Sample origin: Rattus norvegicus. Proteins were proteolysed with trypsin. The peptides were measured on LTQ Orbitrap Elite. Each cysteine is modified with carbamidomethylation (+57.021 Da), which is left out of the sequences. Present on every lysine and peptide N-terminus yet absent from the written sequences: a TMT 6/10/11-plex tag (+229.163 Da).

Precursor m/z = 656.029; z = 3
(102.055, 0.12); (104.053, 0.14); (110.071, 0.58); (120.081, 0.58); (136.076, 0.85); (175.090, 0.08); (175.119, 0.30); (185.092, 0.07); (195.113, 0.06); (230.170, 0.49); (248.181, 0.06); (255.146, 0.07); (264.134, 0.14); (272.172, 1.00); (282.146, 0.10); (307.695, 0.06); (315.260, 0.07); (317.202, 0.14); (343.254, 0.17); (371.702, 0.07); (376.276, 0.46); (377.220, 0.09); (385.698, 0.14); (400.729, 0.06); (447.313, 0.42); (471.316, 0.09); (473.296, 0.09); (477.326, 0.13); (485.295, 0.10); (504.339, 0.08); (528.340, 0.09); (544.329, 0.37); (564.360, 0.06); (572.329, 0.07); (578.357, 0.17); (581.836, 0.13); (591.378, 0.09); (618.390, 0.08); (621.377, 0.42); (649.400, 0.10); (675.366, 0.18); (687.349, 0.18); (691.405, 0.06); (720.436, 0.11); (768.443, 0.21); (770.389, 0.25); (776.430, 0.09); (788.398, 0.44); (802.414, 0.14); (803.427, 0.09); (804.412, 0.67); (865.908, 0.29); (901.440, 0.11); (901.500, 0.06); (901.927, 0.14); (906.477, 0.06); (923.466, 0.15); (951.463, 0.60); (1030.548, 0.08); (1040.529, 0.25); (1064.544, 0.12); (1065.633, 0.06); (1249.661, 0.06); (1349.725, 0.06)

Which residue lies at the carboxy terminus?
Lysine, written K.

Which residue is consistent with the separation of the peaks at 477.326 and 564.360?
The spacing of 87.034 matches serine (S), whose residue mass is 87.032.

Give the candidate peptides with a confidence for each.
ATAAMEPPSLFGSTK
Certainty: 0.99
Runners-up: none found

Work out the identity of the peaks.
b6 = 804.412, immonium F = 120.081, whole tag = 230.170, y1 = 376.276, y4 = 621.377, b4 = 544.329, y5 = 768.443, b5 = 675.366, immonium M = 104.053, int PPS-18 = 264.134, y9^2 = 581.836, y2 = 477.326, immonium E = 102.055, int PPS = 282.146, b3 = 473.296, y3 = 564.360

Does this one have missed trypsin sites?
No.

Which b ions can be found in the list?
b3, b4, b5 and b6.

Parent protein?
Nuclear pore complex protein Nup50 (Nup50, O08587), residues 216 to 230.